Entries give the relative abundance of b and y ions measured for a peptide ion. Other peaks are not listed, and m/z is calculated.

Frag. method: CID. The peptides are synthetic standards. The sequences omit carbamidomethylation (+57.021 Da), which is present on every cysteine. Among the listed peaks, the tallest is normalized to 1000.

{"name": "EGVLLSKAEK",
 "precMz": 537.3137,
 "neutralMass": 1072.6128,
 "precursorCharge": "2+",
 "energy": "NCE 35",
 "mass": [187.071, 276.155, 286.140, 338.205, 347.193, 394.747, 399.224, 444.282, 464.261, 472.792, 475.287, 512.308, 562.320, 599.340, 675.404, 727.435, 788.488, 798.472, 887.556, 927.515, 944.578],
 "i": [125, 72, 330, 45, 202, 192, 128, 182, 9, 775, 144, 131, 1000, 44, 875, 75, 870, 79, 60, 341, 34],
 "ann": ["b2", "y2", "b3", "y6^2", "y3", "y7^2", "b4", "y8^2", "b9^2", "y9^2", "y4", "b5", "y5", "b6", "y6", "b7", "y7", "b8", "y8", "b9", "y9"]}

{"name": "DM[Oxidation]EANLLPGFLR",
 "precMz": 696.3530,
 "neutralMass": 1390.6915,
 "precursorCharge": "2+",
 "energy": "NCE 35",
 "mass": [263.070, 288.203, 392.112, 408.261, 435.271, 463.149, 465.282, 492.293, 565.322, 577.192, 589.346, 638.840, 690.276, 702.430, 803.360, 815.514, 900.413, 929.557, 957.435, 1000.594, 1104.503, 1129.636, 1217.587, 1276.672],
 "i": [23, 31, 23, 1, 8, 47, 2, 25, 6, 38, 1000, 10, 3, 221, 364, 75, 6, 112, 4, 37, 36, 37, 15, 1],
 "ann": ["b2", "y2", "b3", "y7^2", "y3", "b4", "y8^2", "y4", "y10^2", "b5", "y5", "y11^2", "b6", "y6", "b7", "y7", "b8", "y8", "b9", "y9", "b10", "y10", "b11", "y11"]}

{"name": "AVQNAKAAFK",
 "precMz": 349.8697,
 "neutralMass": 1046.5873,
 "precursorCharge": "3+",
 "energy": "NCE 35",
 "mass": [147.113, 171.113, 183.113, 218.631, 282.679, 294.181, 299.171, 306.677, 318.197, 365.218, 375.219, 413.214, 436.255, 439.248, 451.248, 484.251, 488.782, 564.350, 612.346, 635.388, 683.383, 749.430, 754.421],
 "i": [2, 104, 1, 1, 1, 2, 4, 3, 3, 2, 30, 1, 9, 1000, 2, 3, 58, 1, 1, 1, 1, 1, 1],
 "ann": ["y1", "b2", "y3^2", "y4^2", "y5^2", "y2", "b3", "b6^2", "y6^2", "y3", "y7^2", "b4", "y4", "y8^2", "b9^2", "b5", "y9^2", "y5", "b6", "y6", "b7", "y7", "b8"]}